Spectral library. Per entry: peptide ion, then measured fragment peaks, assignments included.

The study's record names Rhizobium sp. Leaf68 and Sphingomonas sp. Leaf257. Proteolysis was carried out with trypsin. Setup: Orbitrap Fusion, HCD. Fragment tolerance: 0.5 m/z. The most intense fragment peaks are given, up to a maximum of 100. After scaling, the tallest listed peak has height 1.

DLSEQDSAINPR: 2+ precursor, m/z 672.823
129.09: 0.043
175.12: 0.143 [y1]
183.23: 0.044
189.09: 0.140
199.00: 0.119
201.15: 0.984 [a2]
202.08: 0.037
211.06: 0.040 [b2-H2O]
217.08: 0.258
226.18: 0.044
229.04: 0.518 [b2]
240.09: 0.082
244.16: 0.124
255.18: 0.040 [y2-NH3]
272.20: 0.768 [y2]
288.19: 0.041 [a3]
298.08: 0.252 [b3-H2O]
299.08: 0.043
312.20: 0.041
314.29: 0.061
316.05: 0.179 [b3]
327.07: 0.054
340.17: 0.064
345.11: 0.126
355.15: 0.081
368.08: 0.046
369.15: 0.058 [y3-NH3]
377.72: 0.036
385.17: 0.065
386.23: 0.835 [y3]
387.22: 0.102 [y3 isotope]
399.42: 0.037
417.23: 0.038 [a4]
426.37: 0.043
427.19: 0.151 [b4-H2O]
441.78: 0.282 [y8-H2O++]
442.66: 0.073
445.18: 0.084 [b4]
450.84: 0.109 [y8++]
452.78: 0.058
460.22: 0.148
488.68: 0.043
498.67: 0.050
499.30: 0.418 [y4]
500.15: 0.089 [y4 isotope]
510.16: 0.062
511.18: 0.041
512.47: 0.038
513.11: 0.042
521.75: 0.053
523.00: 0.057
528.66: 0.078
532.33: 0.042
534.74: 0.050
538.20: 0.045
541.35: 0.079
545.44: 0.040
547.35: 0.089
549.99: 0.066
554.21: 0.040
555.34: 0.038
558.88: 0.044
564.17: 0.053
565.23: 0.037
570.29: 0.420 [y5]
571.46: 0.041 [y5 isotope]
572.41: 0.042
573.43: 0.058
577.94: 0.044
582.38: 0.052
585.22: 0.040
589.45: 0.036
591.88: 0.061
594.31: 0.038
600.42: 0.040
615.45: 0.043
616.94: 0.042
620.39: 0.053
623.66: 0.036
657.33: 0.719 [y6]
658.44: 0.107 [y6 isotope]
668.30: 0.061
670.42: 0.036
688.46: 0.045
747.55: 0.044
757.27: 0.044 [b7-H2O]
772.41: 1.000 [y7]
773.40: 0.139 [y7 isotope]
810.53: 0.052
828.55: 0.037
882.58: 0.068
883.40: 0.121 [y8-NH3]
884.39: 0.065 [y8-NH3 isotope]
900.48: 0.540 [y8]
901.55: 0.160 [y8 isotope]
1012.53: 0.047 [y9-NH3]
1029.47: 0.193 [y9]
1030.52: 0.046 [y9 isotope]
1116.50: 0.140 [y10]
1117.52: 0.051 [y10 isotope]
Estimated confidence: high

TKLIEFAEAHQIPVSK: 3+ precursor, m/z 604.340
120.06: 0.082 [Imm-F]
129.12: 1.000 [y1-H2O]
130.06: 0.108
147.14: 0.109 [y1]
159.15: 0.056
169.13: 0.049
175.12: 0.047
185.17: 0.085
187.08: 0.103
197.15: 0.073
199.15: 0.156
212.14: 0.071 [b2-H2O]
213.12: 0.067
215.19: 0.035
216.18: 0.082 [y2-H2O]
227.13: 0.115
230.13: 0.341 [b2]
231.16: 0.038
233.25: 0.049
234.17: 0.248 [y2]
243.06: 0.078
249.14: 0.090
270.14: 0.120
284.13: 0.052
308.24: 0.037
325.21: 0.104 [b3-H2O]
343.24: 0.216 [b3]
348.15: 0.043
356.24: 0.061
379.28: 0.050
383.22: 0.059
390.25: 0.040
404.82: 0.137 [y7++]
412.32: 0.055 [y4-H2O]
430.31: 0.493 [y4]
431.30: 0.103 [y4 isotope]
440.38: 0.063 [y8++]
450.28: 0.040
456.38: 0.107 [b4]
461.26: 0.070
462.25: 0.035
466.00: 0.041
495.81: 0.038
504.92: 0.036 [y9++]
510.29: 0.039
540.54: 0.073
543.33: 0.117 [y5]
553.08: 0.037
562.77: 0.055
563.71: 0.055
564.91: 0.037
568.70: 0.051
570.78: 0.142 [b10++ or y15+++]
572.39: 0.037
573.63: 0.048
579.45: 0.071
580.52: 0.041
582.40: 0.074
586.29: 0.037
590.44: 0.040
595.23: 0.038
598.69: 0.068
613.77: 0.169 [y11++]
614.38: 0.052
621.00: 0.045
634.95: 0.090 [b11++]
644.26: 0.063
646.49: 0.035
650.31: 0.042
654.44: 0.054 [y6-NH3]
661.25: 0.040
669.44: 0.179 [y12-H2O++]
671.37: 0.111 [y6]
672.40: 0.053 [y6 isotope]
678.46: 0.301 [y12++]
682.77: 0.048
691.61: 0.114 [b12++]
716.58: 0.036
726.21: 0.040
735.00: 0.392 [y13++]
735.92: 0.061
750.29: 0.041
776.44: 0.064
782.50: 0.051
791.46: 0.318 [y14++]
792.07: 0.256
797.41: 0.044
798.54: 0.037
799.48: 0.036
808.53: 0.123 [y7]
809.48: 0.038 [y7 isotope]
813.32: 0.053
843.55: 0.044
879.57: 0.080 [y8]
908.60: 0.040
926.39: 0.112
1008.60: 0.059 [y9]
1039.55: 0.160
1079.51: 0.079 [y10]
1152.53: 0.044
Estimated confidence: high

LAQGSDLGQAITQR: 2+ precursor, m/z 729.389
129.05: 0.082
130.04: 0.066
157.07: 0.149 [a2 or y1-H2O]
172.00: 0.140
175.10: 0.165 [y1]
185.10: 0.199 [b2]
186.01: 0.084
200.04: 0.077
258.12: 0.062
268.09: 0.060
271.11: 0.061
285.13: 0.103 [a3 or y2-H2O]
286.11: 0.055
303.22: 0.168 [y2]
313.17: 0.110 [b3]
353.14: 0.060 [b4-NH3]
370.19: 0.139 [b4]
371.10: 0.164
387.15: 0.066
388.12: 0.114
404.25: 0.620 [y3]
405.18: 0.099 [y3 isotope]
411.90: 0.077
438.13: 0.051
439.23: 0.057 [b5-H2O]
441.16: 0.053
442.17: 0.078
455.18: 0.068
456.17: 0.096
457.23: 0.093 [b5]
473.21: 0.050
482.15: 0.060
484.17: 0.136
498.30: 0.061
501.29: 0.057 [y9++]
509.11: 0.088
517.37: 0.183 [y4]
518.34: 0.071 [y4 isotope]
524.53: 0.050
525.36: 0.053
539.10: 0.074
541.35: 0.065
544.44: 0.060
554.33: 0.094 [b6-H2O]
565.78: 0.052
567.05: 0.093
572.17: 0.093 [b6]
573.25: 0.062
577.36: 0.056
588.34: 0.328 [y5]
589.18: 0.112 [y5 isotope]
598.37: 0.071
599.04: 0.054
614.20: 0.069
619.50: 0.093
620.13: 0.070
624.30: 0.064
625.38: 0.065
627.36: 0.053
628.42: 0.785 [y12-H2O++]
637.34: 0.165 [y12++]
644.40: 0.073
646.75: 0.058
657.20: 0.096
664.38: 0.085
666.82: 0.059
668.22: 0.056 [b7-NH3]
669.28: 0.055
670.75: 0.089
673.07: 0.051
677.55: 0.050
680.12: 0.077
681.04: 0.053
683.22: 0.087
684.08: 0.062
685.36: 0.095 [b7]
716.52: 0.228 [y6]
717.70: 0.053 [y6 isotope]
720.67: 0.123 [precursor-H2O++]
721.34: 0.050
723.46: 0.073
732.41: 0.088
740.40: 0.078
756.35: 0.087 [y7-NH3]
773.45: 1.000 [y7]
774.46: 0.178 [y7 isotope]
786.85: 0.050
813.98: 0.056
817.49: 0.062
886.52: 0.348 [y8]
887.53: 0.079 [y8 isotope]
888.38: 0.077
896.61: 0.050
910.57: 0.050
943.65: 0.060
1001.52: 0.248 [y9]
1002.50: 0.072 [y9 isotope]
1088.71: 0.097
1145.55: 0.130 [y11]
1146.60: 0.071 [y11 isotope]
Estimated confidence: high

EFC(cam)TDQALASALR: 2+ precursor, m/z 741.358
120.06: 0.273 [Imm-F]
129.13: 0.344
130.09: 0.142
132.98: 0.439
136.09: 0.271
147.01: 0.524
159.02: 0.186
171.11: 0.212
173.07: 0.178
175.13: 0.448 [y1]
177.12: 0.232
187.15: 0.234
200.14: 0.162
205.08: 0.220
214.96: 0.164
221.23: 0.174
231.10: 0.187
243.11: 0.152
249.15: 0.353 [a2]
259.07: 0.179 [b2-H2O]
261.97: 0.157
272.25: 0.234
277.14: 0.209 [b2]
281.12: 0.383
288.15: 0.176 [y2]
292.08: 0.165
299.02: 0.458
314.11: 0.143
341.08: 0.329
345.13: 0.158
355.18: 0.148
359.16: 0.741 [y3]
360.06: 0.171 [y3 isotope]
377.14: 0.192
399.11: 0.213
414.28: 0.142
415.05: 0.253
419.21: 0.527 [b3-H2O]
446.26: 0.695 [y4]
454.21: 0.156
457.05: 0.205
479.28: 0.160
490.22: 0.231
517.32: 0.889 [y5]
539.24: 0.164
543.03: 0.170
544.35: 0.185
557.09: 0.156
565.99: 0.207
569.03: 0.220
574.40: 0.230
578.51: 0.143
585.11: 0.184
587.41: 0.186
589.32: 0.169
594.52: 0.227
606.03: 0.145
613.11: 0.146
615.31: 0.250
617.07: 0.201
622.34: 0.148
630.44: 0.666 [y6]
631.42: 0.214 [y6 isotope]
634.50: 0.207
635.32: 0.178
636.11: 0.148
646.31: 0.165
670.22: 0.203
682.36: 0.156
688.23: 0.172
695.96: 0.178
697.27: 0.187
701.49: 1.000 [y7]
702.63: 0.298 [y7 isotope]
720.15: 0.141
725.61: 0.180
729.33: 0.165
732.31: 0.170 [precursor-H2O++]
737.23: 0.186
745.60: 0.207
766.50: 0.237
777.45: 0.269
778.42: 0.384
779.43: 0.260
788.17: 0.182
791.69: 0.168
794.43: 0.184
795.72: 0.172
829.57: 0.605 [y8]
834.41: 0.311
848.95: 0.151
873.50: 0.154
877.37: 0.169
882.07: 0.560
892.40: 0.204
901.66: 0.143
927.54: 0.144 [y9-NH3]
944.47: 0.319 [y9]
945.42: 0.198 [y9 isotope]
1045.69: 0.346 [y10]
Estimated confidence: high

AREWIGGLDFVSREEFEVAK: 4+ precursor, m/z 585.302
120.12: 0.135 [Imm-F]
129.06: 0.146 [y1-H2O]
130.05: 0.224 [y1-NH3]
143.16: 0.141
147.06: 0.134 [y1]
159.03: 0.048
169.14: 0.068
171.06: 0.046
173.17: 0.056
183.10: 0.036
185.10: 0.031
198.11: 0.090
199.14: 0.038
200.15: 0.054
201.16: 0.043
211.11: 0.056 [b2-NH3]
218.14: 0.187 [y2]
219.16: 0.036
228.14: 0.076 [b2]
229.11: 0.054
235.15: 0.074
249.31: 0.037
258.20: 0.162
263.17: 0.045
272.27: 0.085 [b4++]
286.36: 0.043
292.24: 0.092
306.09: 0.056
314.80: 0.341
317.24: 0.101 [y3]
320.78: 0.032
329.27: 0.031
343.19: 0.152
357.23: 0.124 [b3]
360.29: 0.052
371.82: 0.141
384.32: 0.042
385.58: 0.041
388.57: 0.041
419.52: 0.030
428.34: 0.087 [y4-H2O]
431.27: 0.095
433.94: 0.055
446.33: 0.032 [y4]
499.41: 0.050
504.86: 0.034
515.27: 0.139 [a4]
516.59: 0.113
517.58: 0.033
527.36: 0.073
539.22: 0.034
541.79: 0.040
543.27: 0.618 [b4]
544.28: 0.156 [b4 isotope]
547.74: 0.141 [y9++]
548.38: 0.136
566.42: 0.036
570.30: 0.035
579.28: 0.033
587.98: 0.047
591.11: 0.034
593.39: 0.063 [y5]
597.47: 0.380 [y10++]
598.45: 0.063
599.54: 0.066
600.36: 0.051
623.30: 0.047
628.40: 0.127 [a5]
629.48: 0.056
656.36: 0.239 [b5]
657.37: 0.125 [b5 isotope]
658.34: 0.050
670.97: 0.680 [y11++]
671.95: 0.088
675.60: 0.042
684.02: 0.052
713.42: 0.119 [b6]
714.37: 0.051 [b6 isotope]
719.53: 0.110 [y12-H2O++]
724.43: 0.044
728.59: 1.000 [y12++]
729.55: 0.146
733.54: 0.036
742.36: 0.060
770.43: 0.335 [b7]
771.39: 0.141 [b7 isotope]
772.35: 0.035
776.53: 0.036
778.33: 0.038
785.12: 0.094 [y13++]
786.07: 0.030
813.61: 0.223 [y14++]
814.49: 0.037
833.20: 0.039
842.24: 0.842 [y15++]
843.38: 0.053
877.50: 0.062
926.56: 0.042
998.50: 0.039 [b9]
1024.50: 0.049
Estimated confidence: high